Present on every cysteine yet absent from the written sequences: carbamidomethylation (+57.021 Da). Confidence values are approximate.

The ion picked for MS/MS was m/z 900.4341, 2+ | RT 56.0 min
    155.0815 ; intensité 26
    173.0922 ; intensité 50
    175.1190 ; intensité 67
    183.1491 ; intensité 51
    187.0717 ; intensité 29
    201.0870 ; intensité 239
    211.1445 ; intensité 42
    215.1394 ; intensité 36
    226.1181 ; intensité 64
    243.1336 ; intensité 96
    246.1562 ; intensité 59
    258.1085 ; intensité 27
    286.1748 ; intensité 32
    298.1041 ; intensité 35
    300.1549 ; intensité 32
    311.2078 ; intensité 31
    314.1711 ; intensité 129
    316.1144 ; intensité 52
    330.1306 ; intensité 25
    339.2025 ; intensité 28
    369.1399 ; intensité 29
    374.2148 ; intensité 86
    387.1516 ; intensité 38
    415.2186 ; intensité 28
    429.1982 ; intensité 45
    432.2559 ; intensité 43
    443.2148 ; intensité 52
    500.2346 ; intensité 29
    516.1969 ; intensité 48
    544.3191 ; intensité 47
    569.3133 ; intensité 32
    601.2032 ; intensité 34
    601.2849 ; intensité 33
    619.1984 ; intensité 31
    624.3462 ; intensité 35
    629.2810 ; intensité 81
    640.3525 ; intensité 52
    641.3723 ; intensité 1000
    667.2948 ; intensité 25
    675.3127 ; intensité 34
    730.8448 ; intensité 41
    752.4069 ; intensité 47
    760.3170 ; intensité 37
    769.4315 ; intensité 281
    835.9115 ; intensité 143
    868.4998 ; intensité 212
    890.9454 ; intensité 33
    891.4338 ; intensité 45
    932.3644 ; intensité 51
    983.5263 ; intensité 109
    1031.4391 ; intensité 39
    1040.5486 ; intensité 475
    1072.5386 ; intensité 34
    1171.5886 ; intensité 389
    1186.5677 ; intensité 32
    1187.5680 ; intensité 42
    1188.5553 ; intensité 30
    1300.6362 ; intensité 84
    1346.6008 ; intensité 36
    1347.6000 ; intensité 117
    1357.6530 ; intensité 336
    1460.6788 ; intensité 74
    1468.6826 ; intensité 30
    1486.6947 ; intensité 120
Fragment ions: 175.1190: y1 | 246.1562: y2 | 374.2148: y3 | 544.3191: y5 | 641.3723: y6 | 769.4315: y7 | 868.4998: y8 | 983.5263: y9 | 1040.5486: y10 | 1171.5886: y11 | 1300.6362: y12 | 1357.6530: y13 | 1486.6947: y14 | 201.0870: b2 | 314.1711: b3 | 443.2148: b4 | 500.2346: b5 | 629.2810: b6 | 760.3170: b7 | 932.3644: b9 | 1031.4391: b10 | 624.3462: y6-NH3 | 752.4069: y7-NH3 | 1468.6826: y14-H2O | 173.0922: a2 | 286.1748: a3 | 415.2186: a4 | 601.2849: a6 | 891.4338: p-H2O^2 | 155.0815: internal-PG | 187.0717: internal-EG | 215.1394: internal-EI-CO | 226.1181: internal-QP | 243.1336: internal-EI | 298.1041: internal-EGE-H2O | 300.1549: internal-IEG | 316.1144: internal-EGE | 429.1982: internal-EIEG
Proposed peptide: AEIEGEMGDVQPGLQAR
Estimated confidence: 99%
Modified residues: none
Molecular formula: C74H122N22O28S
Theoretical neutral mass: 1798.8520 Da
Bond coverage: 14 of 16
Precursor neutral mass: 1798.854 Da
Stretches of unproven order: A1-E2, G13-L14

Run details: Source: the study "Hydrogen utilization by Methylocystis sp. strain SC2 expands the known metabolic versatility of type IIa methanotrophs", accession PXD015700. Organism of origin: Methylocystis hydrogenophila. Proteolysis: trypsin. Acquisition was done on Q Exactive.